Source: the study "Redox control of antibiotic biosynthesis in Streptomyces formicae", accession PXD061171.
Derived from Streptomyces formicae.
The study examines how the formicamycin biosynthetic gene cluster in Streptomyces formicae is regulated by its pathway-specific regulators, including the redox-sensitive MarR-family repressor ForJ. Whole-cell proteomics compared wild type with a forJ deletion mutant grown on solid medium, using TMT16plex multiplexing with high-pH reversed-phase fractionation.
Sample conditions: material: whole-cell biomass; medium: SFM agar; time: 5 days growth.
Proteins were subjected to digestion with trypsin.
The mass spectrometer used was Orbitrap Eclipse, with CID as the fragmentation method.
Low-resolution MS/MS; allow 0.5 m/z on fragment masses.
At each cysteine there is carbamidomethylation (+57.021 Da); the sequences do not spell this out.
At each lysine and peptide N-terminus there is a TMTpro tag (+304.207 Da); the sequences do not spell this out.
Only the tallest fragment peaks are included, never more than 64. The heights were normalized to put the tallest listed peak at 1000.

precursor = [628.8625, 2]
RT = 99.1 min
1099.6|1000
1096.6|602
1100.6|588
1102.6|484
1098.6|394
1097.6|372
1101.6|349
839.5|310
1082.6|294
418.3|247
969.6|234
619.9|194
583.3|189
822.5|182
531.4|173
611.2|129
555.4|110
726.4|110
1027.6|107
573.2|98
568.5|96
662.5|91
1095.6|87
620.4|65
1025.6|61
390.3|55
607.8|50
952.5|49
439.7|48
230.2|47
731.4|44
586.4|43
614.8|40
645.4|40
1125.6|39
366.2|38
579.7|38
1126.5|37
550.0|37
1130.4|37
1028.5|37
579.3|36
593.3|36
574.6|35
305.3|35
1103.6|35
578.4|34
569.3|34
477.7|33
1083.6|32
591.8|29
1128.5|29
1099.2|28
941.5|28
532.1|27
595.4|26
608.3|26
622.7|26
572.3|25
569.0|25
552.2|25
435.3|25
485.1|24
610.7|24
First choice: LIMCFLR 99%
Mods: only the fixed ones | Formula: C51[13C]7H98N12[15N]2O12S2 | Theoretical neutral mass: 1255.7106 Da | Explained intensity: 25% | Order not fixed by the main ion series: none
Explained peaks: [(435.3, "y3"), (595.4, "y4"), (726.4, "y5"), (839.5, "y6"), (418.3, "b1"), (531.4, "b2"), (662.5, "b3"), (822.5, "b4"), (969.6, "b5"), (1082.6, "b6"), (578.4, "y4-NH3"), (390.3, "a1"), (619.9, "p-H2O²⁺"), (1083.6, "b6 M+1")]